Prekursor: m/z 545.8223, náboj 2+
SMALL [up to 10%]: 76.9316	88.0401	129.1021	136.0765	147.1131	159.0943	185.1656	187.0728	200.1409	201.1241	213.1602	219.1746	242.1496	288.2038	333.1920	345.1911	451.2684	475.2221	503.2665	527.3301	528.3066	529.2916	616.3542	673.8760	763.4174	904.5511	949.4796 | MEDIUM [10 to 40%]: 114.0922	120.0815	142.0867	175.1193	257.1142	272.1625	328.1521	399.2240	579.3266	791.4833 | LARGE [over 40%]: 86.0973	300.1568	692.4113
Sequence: [+27.9949]-SALVLQYLR
Confidence: 0.85
Not ruled out: none close
PTMs: formylation on the N-terminus
Molecular formula: C50H83N13O14
Theoretical neutral mass: 1089.6182 Da
Precursor mass error: +10.8 ppm
Cleavages seen: 7 of 8
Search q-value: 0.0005
Species: Homo sapiens
Neutral mass: 1089.630 Da
Order not shown by the fragments: S1-A2
Peaks accounted for: [(175.1193, "y1+"), (288.2038, "y2+"), (451.2684, "y3+"), (579.3266, "y4+"), (692.4113, "y5+"), (791.4833, "y6+"), (187.0728, "b2+"), (300.1568, "b3+"), (399.2240, "b4+"), (88.0401, "a1+"), (272.1625, "a3+"), (185.1656, "int. LV-CO"), (213.1602, "int. LV"), (242.1496, "int. LQ"), (86.0973, "imm. L/I"), (136.0765, "imm. Y")]

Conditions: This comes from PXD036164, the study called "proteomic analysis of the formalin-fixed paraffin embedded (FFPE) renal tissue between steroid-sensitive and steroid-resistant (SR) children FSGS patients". The biological material was derived from Homo sapiens. FFPE sections deparaffinized (xylene, ethanol series), lysed/reduced/alkylated at 99°C, trypsin digested, C18 desalted; EASY-nLC 1200 C18 75 min gradient on Q Exactive HF-X, DDA, HCD. Sample conditions: material: kidney biopsy, formalin-fixed paraffin-embedded; clinical group: focal segmental glomerulosclerosis (children). Proteolytic enzyme: trypsin. The experiment used HCD for fragmentation.